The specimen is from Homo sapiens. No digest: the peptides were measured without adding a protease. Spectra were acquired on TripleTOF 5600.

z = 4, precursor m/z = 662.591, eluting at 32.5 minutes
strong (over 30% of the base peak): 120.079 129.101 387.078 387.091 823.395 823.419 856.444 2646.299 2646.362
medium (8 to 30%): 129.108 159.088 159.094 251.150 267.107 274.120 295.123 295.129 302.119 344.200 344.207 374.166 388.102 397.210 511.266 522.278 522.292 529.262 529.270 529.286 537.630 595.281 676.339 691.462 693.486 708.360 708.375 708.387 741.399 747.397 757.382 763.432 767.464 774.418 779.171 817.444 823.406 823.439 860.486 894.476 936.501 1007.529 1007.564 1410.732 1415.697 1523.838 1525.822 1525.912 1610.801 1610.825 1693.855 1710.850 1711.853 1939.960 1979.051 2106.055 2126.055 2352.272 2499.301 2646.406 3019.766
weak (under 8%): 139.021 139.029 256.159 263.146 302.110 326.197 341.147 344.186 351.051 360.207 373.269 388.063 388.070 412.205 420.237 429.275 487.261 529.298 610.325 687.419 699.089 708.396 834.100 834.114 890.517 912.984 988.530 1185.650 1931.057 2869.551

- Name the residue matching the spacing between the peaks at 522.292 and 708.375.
  Gap 186.083: tryptophan (W), residue mass 186.079.

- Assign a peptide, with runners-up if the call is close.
  FPENLRHLKNTMETIDWKVFE (99%)

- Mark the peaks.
  - 295.129: y2 +FE
- 522.292: y4 +KV
- 708.375: y5 +W
- 823.395: y6 +D
- 412.205: y6^2+
- 936.501: y7 +I
- 374.166: b3 +FPE
- 757.382: b6 +NLR
- 894.476: b7 +H
- 1007.529: b8 +L
- 741.399: b12^2+
- 1610.801: b13 +E
- 1711.853: b14 +T
- 856.444: b14^2+
- 912.984: b15^2+ +I
- 1939.960: b16 +D
- 2126.055: b17 +W
- 834.100: b20^3+ +KVF
- 1693.855: b14-H2O
- 341.147: int(PEN)
- 344.186: int(ETI)
- 529.270: int(DWKV)
- 610.325: int(PENLR)
- 747.397: int(PENLRH)
- 120.079: imm(F)
- 159.094: imm(W)

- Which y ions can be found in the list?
  y2, y4, y5, y6 and y7.

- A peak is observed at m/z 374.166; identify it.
  m/z 374.166 is assigned as b3, that is, the first 3 residues (FPE), charge 1+.

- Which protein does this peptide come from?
  HLA class II histocompatibility antigen gamma chain (CD74, P04233), residues 162 to 182.